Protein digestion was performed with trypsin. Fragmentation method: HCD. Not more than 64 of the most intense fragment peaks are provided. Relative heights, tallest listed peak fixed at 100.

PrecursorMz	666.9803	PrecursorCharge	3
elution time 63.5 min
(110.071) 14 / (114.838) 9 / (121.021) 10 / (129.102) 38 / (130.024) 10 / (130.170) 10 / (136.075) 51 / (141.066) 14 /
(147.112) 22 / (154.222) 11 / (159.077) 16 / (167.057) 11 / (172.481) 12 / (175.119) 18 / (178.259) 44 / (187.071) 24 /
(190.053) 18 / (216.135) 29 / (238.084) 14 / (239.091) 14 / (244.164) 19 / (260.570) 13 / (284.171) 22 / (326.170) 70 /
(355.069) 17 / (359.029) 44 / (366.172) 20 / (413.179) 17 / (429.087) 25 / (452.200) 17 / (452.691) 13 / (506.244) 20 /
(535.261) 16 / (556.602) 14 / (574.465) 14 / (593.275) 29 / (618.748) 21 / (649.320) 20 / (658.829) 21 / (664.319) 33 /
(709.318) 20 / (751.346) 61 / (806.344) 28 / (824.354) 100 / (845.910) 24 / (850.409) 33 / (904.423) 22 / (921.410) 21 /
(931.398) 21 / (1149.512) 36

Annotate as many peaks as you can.
y4 506.24
y5 +S 593.28
y6 +A 664.32
y7 +S 751.35
y8 +V 850.41
b3 +EVH 366.17
b6 +TNQ 709.32
b7 +D 824.35
b8 +P 921.41
b10 +LD 1149.51
b7-18 806.34
b8-18^2 452.20
b8-17^2 452.69
internal DPL 326.17
Imm-H 110.07

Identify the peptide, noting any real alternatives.
EVHTNQDPLDVSASKTEE
Certainty: firm, 99%

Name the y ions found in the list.
y4, y5, y6, y7 and y8.

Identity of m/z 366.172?
At m/z 366.172: b3, corresponding to the first 3 residues (EVH), charge 1+.